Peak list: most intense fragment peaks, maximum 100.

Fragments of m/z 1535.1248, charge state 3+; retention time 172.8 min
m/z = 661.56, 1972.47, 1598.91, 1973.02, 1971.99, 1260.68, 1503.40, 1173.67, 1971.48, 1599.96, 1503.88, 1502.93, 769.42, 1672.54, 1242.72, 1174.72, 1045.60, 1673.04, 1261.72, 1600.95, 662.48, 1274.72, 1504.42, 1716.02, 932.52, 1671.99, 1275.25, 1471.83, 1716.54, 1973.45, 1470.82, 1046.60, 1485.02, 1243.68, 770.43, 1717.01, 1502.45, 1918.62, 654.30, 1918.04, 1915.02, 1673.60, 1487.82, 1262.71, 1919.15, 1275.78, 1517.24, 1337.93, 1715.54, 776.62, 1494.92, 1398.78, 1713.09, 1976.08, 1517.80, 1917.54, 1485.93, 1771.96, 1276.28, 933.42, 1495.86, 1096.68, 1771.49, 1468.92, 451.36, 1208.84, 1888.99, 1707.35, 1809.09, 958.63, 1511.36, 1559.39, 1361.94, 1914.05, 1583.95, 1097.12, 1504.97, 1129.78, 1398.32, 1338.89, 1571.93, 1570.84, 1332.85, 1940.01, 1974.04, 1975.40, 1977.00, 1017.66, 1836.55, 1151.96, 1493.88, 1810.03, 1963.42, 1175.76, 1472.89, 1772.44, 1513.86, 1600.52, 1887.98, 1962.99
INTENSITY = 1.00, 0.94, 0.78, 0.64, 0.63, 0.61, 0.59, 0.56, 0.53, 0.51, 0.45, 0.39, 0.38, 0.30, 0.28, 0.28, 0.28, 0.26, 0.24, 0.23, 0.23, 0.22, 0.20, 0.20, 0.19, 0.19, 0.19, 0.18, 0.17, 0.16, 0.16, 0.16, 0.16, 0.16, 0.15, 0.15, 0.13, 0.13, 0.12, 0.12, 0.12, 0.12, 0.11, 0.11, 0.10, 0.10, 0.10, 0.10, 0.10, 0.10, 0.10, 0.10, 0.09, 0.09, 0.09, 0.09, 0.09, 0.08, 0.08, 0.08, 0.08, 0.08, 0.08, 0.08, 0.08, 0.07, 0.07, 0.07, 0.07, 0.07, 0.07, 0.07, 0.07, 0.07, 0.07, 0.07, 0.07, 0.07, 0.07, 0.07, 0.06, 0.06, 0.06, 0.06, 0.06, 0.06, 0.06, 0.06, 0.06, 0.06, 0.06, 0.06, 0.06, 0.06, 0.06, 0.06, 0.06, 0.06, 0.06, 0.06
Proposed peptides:
1. (itraq8)-GYEDYLQSPLQPLMDNLESQ(deam)TYEVFEK(itraq8)DPIK(itraq8) (0.35)
2. (itraq8)-GYEDYLQSPLQPLMDN(deam)LESQTYEVFEK(itraq8)DPIK(itraq8) (0.35)
3. (itraq8)-GYEDYLQSPLQPLMDNLESQTYEVFEK(itraq8)DPIK(itraq8) isolated at M+1 (0.20)
Measured neutral mass: 4602.353 Da
Peak identities, assuming the first:
451.36 y_1
654.30 b_3
661.56 y_3
662.48 y_3+i
769.42 b_4
770.43 b_4+i
776.62 y_4
932.52 b_5
933.42 b_5+i
1017.66 a_6
1045.60 b_6
1046.60 b_6+i
1097.12 y_13^2
1173.67 b_7
1174.72 b_7+i
1208.84 y_5
1242.72 b_8-18
1260.68 b_8
1261.72 b_8+i
1275.25 y_16^2
1332.85 y_17^2
1337.93 y_6
1338.89 y_6+i
1398.32 y_18^2
1470.82 b_10
1471.83 b_10+i
1485.02 y_7
1485.93 y_7+i
1503.40 y_20^2
1570.84 a_11
1583.95 y_8
1598.91 b_11
1599.96 b_11+i
1672.54 y_23^2
1713.09 y_9
1716.02 y_24^2
1809.09 b_13
1810.03 b_13+i
1836.55 y_26^2
1918.04 y_27^2
1940.01 b_14
1962.99 b_28-18^2
1971.99 b_28^2

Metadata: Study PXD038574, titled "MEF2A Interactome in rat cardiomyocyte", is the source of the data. The sample under study is from Rattus norvegicus. Affinity purification of Flag-tagged MEF2A from primary neonatal rat cardiomyocytes was used to define the MEF2A interactome. Sample conditions: strain: Sprague Dawley; material: primary neonatal cardiomyocytes; treatment: anti-Flag immunoprecipitation; medium: DMEM/F12 with 10% fetal bovine serum; mixed conditions: 3 Flag-MEF2A transfected and 3 non-transfected control IPs. Proteins were cut into peptides with trypsin. Mass spectrometer Orbitrap Fusion, fragmentation CID. The fragment scans are low resolution (about ±0.5 m/z).